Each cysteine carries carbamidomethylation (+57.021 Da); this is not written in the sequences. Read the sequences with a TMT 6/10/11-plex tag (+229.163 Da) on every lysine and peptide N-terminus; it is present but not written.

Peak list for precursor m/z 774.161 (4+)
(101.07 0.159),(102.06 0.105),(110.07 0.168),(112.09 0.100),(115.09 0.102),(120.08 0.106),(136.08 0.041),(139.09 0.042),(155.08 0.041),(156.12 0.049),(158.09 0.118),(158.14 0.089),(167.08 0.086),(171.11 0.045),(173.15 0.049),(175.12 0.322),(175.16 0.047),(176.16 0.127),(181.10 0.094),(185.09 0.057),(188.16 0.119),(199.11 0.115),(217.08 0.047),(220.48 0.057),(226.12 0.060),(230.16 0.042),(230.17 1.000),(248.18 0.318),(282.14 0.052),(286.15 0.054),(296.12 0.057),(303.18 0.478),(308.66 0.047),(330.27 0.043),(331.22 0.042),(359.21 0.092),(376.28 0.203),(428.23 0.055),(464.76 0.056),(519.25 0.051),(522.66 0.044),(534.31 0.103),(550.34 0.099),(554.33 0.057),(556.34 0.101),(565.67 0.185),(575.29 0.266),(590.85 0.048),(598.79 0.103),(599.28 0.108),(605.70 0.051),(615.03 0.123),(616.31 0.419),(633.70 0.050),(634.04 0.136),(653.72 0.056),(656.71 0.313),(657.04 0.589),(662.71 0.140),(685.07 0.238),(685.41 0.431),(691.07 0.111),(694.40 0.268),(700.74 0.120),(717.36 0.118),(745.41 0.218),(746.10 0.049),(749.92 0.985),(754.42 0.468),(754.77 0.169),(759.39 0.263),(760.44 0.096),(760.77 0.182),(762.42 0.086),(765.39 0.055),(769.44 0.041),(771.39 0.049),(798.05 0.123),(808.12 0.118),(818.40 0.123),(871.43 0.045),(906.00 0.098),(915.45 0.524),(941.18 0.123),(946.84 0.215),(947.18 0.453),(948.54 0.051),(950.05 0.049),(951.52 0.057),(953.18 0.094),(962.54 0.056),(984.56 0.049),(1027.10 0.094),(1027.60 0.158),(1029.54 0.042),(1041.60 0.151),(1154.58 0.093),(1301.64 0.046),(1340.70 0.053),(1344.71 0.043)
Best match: ETDKYIKEFGS(+79.97)LPTTPSEQR (prob. 0.95)
Elemental formula: C126[13C]12H221N29[15N]3O45P; Calculated monoisotopic mass: 3092.6040 Da; Bond coverage: 12 of 19; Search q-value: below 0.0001; From protein: Syntaxin-7 (Stx7, O70439); Precursor neutral mass: 3092.615 Da
Peak labels: 175.12 = y1 +R; 303.18 = y2 +Q; 519.25 = y4 +SE; 616.31 = y5 +P; 308.66 = y5²⁺; 717.36 = y6 +T; 818.40 = y7 +T; 915.45 = y8 +P; 359.21 = b1 +E; 575.29 = b3 +TD; 522.66 = b7³⁺; 565.67 = b8³⁺ +E; 950.05 = b10²⁺ +FG; 633.70 = b10³⁺; 158.09 = y1-NH3; 286.15 = y2-NH3; 599.28 = y5-NH3; 1154.58 = y11-H3PO4; 1301.64 = y12-H3PO4; 984.56 = b11-H3PO4²⁺; 331.22 = a1; 101.07 = imm Q; 102.06 = imm E; 112.09 = imm R-NH3; 120.08 = imm F; 136.08 = imm Y; 230.17 = intact tag

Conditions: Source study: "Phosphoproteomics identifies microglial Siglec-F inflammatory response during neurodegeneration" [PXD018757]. The sample was taken from Mus musculus. The sample: method: TMT labelled, phosphopeptide enrichment, LC-MS/MS. Proteins were digested with trypsin. These are HCD spectra.